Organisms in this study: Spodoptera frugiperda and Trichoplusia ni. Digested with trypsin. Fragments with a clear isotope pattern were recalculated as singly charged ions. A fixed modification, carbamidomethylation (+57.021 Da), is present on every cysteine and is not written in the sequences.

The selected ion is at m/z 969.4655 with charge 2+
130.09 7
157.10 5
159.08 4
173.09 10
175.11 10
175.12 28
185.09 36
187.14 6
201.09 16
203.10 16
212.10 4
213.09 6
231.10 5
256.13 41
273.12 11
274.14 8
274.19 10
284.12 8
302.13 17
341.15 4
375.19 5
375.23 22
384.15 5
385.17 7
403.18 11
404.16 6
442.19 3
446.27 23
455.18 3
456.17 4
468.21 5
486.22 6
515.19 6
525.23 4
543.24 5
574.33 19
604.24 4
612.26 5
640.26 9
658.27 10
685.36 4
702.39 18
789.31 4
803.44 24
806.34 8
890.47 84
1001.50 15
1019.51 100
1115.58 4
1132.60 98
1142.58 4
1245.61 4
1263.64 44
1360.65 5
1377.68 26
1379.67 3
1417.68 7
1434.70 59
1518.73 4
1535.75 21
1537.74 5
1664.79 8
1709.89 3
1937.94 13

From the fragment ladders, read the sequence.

Precursor at m/z 969.4655 and 2+, hence neutral mass 1936.916 Da.

We read the y series from the C-terminus, starting from water plus a proton (19.018):
y1 175.12: +156.10 = R
y2 274.19: +99.07 = V
y3 375.23: +101.04 = T
y4 446.27: +71.04 = A
y5 574.33: +128.06 = Q
y6 702.39: +128.06 = Q
y7 803.44: +101.05 = T
y8 890.47: +87.03 = S
y9 1019.51: +129.04 = E
y10 1132.60: +113.09 = L/I
y11 1263.64: +131.04 = M
y12 1377.68: +114.04 = N
y13 1434.70: +57.02 = G
y14 1535.75: +101.05 = T
y15 1664.79: +129.04 = E
Taking the last y ion from MH+ leaves 273.13 = a gap that may be C(+57.02) + L/I (this step gives no order)

b series, reading in from the N-terminus, initial value a proton (1.007):
b2 203.10: +202.09 = a gap that may be A + M, or T + T (this step gives no order)
b3 274.14: +71.04 = A
b4 403.18: +129.04 = E
b(n) 806.34: +403.16 = an unresolved gap

Putting the steps together: <gap 202.09>AETGNMLESTQQATVR. This is not a full sequence. Each L may be isoleucine.

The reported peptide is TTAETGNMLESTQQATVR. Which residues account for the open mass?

TT weighs 202.095, for the gap of 202.09.
Its calculated mass is 1936.916 Da, and the precursor gives 1936.916.

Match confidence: almost certain
Fragment ions:
- 159.08: internal TG
- 173.09: internal TA
- 175.11: a2
- 175.12: y1
- 185.09: b2-H2O
- 201.09: internal AE
- 203.10: b2
- 213.09: internal ET-H2O
- 231.10: internal ET
- 256.13: b3-H2O
- 273.12: internal TGN
- 274.14: b3
- 274.19: y2
- 284.12: internal TAE-H2O
- 302.13: internal TAE
- 375.19: a4
- 375.23: y3
- 385.17: b4-H2O
- 403.18: b4
- 404.16: internal TGNM
- 446.27: y4
- 486.22: b5-H2O
- 543.24: b6-H2O
- 574.33: y5
- 658.27: b7-NH3
- 685.36: y6-NH3
- 702.39: y6
- 789.31: b8-NH3
- 803.44: y7
- 806.34: b8
- 890.47: y8
- 1001.50: y9-H2O
- 1019.51: y9
- 1132.60: y10
- 1263.64: y11
- 1360.65: y12-NH3
- 1377.68: y12
- 1417.68: y13-NH3
- 1434.70: y13
- 1518.73: y14-NH3
- 1535.75: y14
- 1664.79: y15